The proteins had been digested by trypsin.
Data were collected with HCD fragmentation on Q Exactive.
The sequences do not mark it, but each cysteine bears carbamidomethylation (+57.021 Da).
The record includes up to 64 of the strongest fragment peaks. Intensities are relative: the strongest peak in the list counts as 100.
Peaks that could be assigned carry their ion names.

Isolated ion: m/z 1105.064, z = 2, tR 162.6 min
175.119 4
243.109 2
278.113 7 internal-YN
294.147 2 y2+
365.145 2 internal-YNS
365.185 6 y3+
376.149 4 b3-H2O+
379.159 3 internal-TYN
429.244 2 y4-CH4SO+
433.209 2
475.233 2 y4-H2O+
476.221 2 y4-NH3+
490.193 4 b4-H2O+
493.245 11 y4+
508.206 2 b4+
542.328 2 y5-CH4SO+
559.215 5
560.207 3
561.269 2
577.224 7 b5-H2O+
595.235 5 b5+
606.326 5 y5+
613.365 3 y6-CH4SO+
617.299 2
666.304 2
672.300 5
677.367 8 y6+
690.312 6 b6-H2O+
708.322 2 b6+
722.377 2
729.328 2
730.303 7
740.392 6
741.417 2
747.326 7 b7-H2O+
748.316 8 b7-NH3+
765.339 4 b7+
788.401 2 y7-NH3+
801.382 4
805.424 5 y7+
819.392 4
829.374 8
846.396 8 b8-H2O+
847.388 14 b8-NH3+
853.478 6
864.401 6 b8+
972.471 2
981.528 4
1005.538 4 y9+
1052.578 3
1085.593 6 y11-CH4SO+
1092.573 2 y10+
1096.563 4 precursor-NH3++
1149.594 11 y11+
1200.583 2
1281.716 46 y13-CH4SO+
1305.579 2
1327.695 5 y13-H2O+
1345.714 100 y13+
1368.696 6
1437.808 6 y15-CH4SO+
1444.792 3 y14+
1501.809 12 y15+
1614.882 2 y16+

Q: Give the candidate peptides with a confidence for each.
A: ETYNSLGVPVGSTVQAIQAM[+15.9949]K - 0.99